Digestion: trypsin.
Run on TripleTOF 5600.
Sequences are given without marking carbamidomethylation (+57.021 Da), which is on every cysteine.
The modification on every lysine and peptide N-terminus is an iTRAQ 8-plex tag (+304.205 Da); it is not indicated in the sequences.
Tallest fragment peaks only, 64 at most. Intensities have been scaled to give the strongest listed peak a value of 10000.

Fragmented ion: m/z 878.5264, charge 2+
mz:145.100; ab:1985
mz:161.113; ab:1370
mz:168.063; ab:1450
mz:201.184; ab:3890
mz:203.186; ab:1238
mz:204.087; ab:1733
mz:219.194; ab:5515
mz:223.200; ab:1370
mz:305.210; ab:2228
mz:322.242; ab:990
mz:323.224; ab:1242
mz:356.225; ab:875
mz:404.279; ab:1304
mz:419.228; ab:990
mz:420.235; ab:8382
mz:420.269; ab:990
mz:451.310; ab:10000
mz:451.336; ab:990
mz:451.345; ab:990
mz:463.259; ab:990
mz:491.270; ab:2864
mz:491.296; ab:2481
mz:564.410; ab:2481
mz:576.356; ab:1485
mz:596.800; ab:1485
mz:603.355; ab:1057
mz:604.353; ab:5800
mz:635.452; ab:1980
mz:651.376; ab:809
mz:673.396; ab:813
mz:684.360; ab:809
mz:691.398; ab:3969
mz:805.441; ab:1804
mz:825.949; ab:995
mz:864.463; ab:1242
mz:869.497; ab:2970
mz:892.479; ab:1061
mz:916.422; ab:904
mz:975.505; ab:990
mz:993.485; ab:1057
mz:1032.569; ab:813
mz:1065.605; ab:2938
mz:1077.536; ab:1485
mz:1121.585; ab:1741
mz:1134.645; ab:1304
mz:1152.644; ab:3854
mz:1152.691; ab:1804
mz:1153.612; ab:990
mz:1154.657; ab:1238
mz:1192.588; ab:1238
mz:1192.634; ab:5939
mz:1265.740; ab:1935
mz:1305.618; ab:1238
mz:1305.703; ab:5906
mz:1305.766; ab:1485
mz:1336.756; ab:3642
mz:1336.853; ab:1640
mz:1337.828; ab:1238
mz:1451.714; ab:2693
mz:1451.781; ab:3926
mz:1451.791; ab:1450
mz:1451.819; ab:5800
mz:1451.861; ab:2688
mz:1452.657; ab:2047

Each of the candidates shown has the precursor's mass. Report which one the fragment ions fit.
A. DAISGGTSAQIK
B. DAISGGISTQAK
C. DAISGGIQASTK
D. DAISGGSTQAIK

The answer is DAISGGSTQAIK, option D. Tally of matched b and y ions: 13 for A, 11 for B, 11 for C and 15 for D.

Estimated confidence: 0.99
Matched peaks:
- y1, 451.310
- b1, 420.235
- b10, 1192.634
- b11, 1305.703
- b3, 604.353
- b4, 691.398
- y9, 1152.644
- y11, 1336.756
- precursor-H2O²⁺, 869.497
- y8, 1065.605
- b2, 491.270
- y2, 564.410
- y10, 1265.740
- b6, 805.441
- b9, 1121.585
- a3, 576.356
- y9-H2O, 1134.645
- b7, 892.479
- b8-H2O, 975.505
- b4-H2O, 673.396